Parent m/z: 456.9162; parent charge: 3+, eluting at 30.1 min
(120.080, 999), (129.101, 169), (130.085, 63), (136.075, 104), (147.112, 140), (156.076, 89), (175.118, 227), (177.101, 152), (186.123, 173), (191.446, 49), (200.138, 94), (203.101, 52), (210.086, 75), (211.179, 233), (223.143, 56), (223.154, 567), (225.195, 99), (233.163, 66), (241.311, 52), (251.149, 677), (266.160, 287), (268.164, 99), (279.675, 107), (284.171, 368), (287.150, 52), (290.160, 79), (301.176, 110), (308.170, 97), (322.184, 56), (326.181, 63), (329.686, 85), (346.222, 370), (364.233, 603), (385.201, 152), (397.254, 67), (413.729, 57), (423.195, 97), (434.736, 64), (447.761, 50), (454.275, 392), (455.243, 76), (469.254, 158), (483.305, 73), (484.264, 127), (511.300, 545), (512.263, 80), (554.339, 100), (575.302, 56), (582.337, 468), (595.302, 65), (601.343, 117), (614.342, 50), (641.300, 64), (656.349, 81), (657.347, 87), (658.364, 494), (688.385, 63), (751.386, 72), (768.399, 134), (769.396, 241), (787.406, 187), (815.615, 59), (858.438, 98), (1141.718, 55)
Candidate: HIIFAEGFGLHK, probability 99%
Chemical formula: C66H97N17O15 | Theoretical neutral mass: 1367.7350 Da | Bond coverage: 10 of 11 | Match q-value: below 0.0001 | Protein's organism: Flavobacterium johnsoniae | Precursor neutral mass: 1367.727 Da
Interpreted peaks:
F immonium	120.080
y1-H2O	129.101
y1-NH3	130.085
y1	147.112
a2	223.154
b2	251.149
y2-H2O	266.160
y2	284.171
y5++	301.176
int GLH	308.170
y6++	329.686
b3-H2O	346.222
b3	364.233
y7-H2O++	385.201
y3	397.254
y4	454.275
a4	483.305
b4	511.300
a5	554.339
b5	582.337
y5	601.343
y6	658.364
b7	768.399
y7-H2O	769.396
y7	787.406
y8	858.438

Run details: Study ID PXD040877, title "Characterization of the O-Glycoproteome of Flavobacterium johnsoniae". The sample is from Flavobacterium johnsoniae UW101. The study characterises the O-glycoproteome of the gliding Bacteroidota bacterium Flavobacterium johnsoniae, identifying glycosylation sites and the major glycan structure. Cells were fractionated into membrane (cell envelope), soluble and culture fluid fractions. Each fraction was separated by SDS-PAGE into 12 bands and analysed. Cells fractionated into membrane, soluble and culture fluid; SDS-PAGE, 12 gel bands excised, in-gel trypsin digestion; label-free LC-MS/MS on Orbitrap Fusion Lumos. Conditions of this sample: strain: UW101; material: soluble fraction; extract: SDS-PAGE gel bands, trypsin digest. Proteins were cut into peptides with trypsin. Recorded on Orbitrap Fusion Lumos.